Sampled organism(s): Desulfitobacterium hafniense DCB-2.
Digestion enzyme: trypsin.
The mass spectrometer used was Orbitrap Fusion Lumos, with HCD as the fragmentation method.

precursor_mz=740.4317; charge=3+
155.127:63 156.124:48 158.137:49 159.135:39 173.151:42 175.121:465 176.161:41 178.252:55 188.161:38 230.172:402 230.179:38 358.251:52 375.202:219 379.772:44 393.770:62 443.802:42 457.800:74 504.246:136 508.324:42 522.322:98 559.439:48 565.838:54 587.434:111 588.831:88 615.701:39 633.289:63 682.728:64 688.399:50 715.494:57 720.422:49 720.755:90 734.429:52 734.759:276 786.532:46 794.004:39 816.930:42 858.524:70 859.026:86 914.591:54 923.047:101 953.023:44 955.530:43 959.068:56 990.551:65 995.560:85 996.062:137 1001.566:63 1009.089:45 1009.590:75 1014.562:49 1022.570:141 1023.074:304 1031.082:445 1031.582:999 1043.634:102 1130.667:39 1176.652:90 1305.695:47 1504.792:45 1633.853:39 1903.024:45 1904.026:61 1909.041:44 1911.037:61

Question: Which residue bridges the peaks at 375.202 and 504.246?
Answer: The gap is 129.044, which matches glutamate (E), residue mass 129.043.

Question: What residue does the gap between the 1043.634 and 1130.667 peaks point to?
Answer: With a residue mass of 87.032, serine (S) matches the gap of 87.033.

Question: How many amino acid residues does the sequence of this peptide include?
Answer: 13 residues in total.

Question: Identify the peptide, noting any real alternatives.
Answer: {"[TMT6plex]-K[TMT6plex]QAQESVK[TMT6plex]EEAER": "99%"}

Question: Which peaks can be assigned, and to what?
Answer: y1 at 175.121; intact tag at 230.172; p-NH3^3+ at 734.759; y3 at 375.202; y4 at 504.246; b1 at 587.434; b5 at 1043.634; b10^2+ at 923.047; b5^2+ at 522.322; y8 at 1176.652; y8^2+ at 588.831; b9^2+ isotope at 859.026; b4^2+ at 457.800; b9^2+ at 858.524; y6 at 990.551; y5 at 633.289; b3^2+ at 393.770; b2 at 715.494; b6^2+ at 565.838; b4 at 914.591; b2^2+ at 358.251; p-H2O^3+ at 734.429; a1 at 559.439; y9 at 1305.695; b3 at 786.532; y11 at 1504.792; y12^2+ at 816.930; b6 at 1130.667; b8^2+ at 794.004

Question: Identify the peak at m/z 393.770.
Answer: The ion b3^2+ accounts for m/z 393.770: the first 3 residues (KQA), charge 2+.

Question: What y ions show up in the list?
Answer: y1, y3, y4, y5, y6, y8, y9, y11 and y12.

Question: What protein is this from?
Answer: Small ribosomal subunit protein uS2 (rpsB, B8FRG5), residues 74 to 86.

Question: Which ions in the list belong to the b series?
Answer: b1, b2, b3, b4, b5, b6, b8, b9 and b10.